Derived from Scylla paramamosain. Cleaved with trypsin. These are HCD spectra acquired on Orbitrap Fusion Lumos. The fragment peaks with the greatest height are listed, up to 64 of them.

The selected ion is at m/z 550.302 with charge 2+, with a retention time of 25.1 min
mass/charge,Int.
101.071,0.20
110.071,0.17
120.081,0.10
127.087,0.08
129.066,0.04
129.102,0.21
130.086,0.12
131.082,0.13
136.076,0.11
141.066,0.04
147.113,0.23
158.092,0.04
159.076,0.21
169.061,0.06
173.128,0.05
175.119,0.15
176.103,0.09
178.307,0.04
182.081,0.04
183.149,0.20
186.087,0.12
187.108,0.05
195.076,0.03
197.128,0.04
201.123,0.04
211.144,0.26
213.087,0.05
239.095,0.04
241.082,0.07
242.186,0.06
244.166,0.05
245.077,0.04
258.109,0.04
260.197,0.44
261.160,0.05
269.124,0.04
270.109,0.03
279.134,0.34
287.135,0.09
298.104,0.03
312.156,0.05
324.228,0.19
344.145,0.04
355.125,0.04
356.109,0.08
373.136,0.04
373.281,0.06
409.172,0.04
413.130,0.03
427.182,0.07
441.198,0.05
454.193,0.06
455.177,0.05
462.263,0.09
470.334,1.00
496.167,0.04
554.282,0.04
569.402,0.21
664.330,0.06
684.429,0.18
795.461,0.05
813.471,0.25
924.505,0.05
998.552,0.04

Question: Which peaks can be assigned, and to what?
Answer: y1 +K (147.11); y2 +L (260.20); y3 +I (373.28); y4 +P (470.33); y5 +V (569.40); y6 +D (684.43); y7 +E (813.47); y9 +GQ (998.55); b2 +TG (159.08); b3 +Q (287.14); y1-H2O (129.10); y1-NH3 (130.09); y2-H2O (242.19); y7-H2O (795.46); y8-NH3 (924.51); y8-H2O^2 (462.26); b2-H2O (141.07); b3-H2O (269.12); b3-NH3 (270.11); a2 (131.08); GQ-CO internal (158.09); PI-CO internal (183.15); GQ internal (186.09); VP internal (197.13); PI internal (211.14); ED internal (245.08); QE internal (258.11); DVP internal (312.16); PIL internal (324.23); EDV internal (344.15); QED-H2O internal (355.13); QED internal (373.14); EDVP internal (441.20); Q immonium (101.07)

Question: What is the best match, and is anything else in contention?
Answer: TGQEDVPILK
Match confidence: 0.99

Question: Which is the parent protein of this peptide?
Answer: Sodium/potassium-transporting ATPase subunit alpha (O3P69_015889, A0AAW0T825), residues 482 to 491 (shared; other genes: 1).

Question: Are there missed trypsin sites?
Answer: Zero missed sites.

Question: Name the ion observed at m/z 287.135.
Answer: m/z 287.135 represents b3, namely the first 3 residues (TGQ), charge 1+.

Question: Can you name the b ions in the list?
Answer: b2 and b3.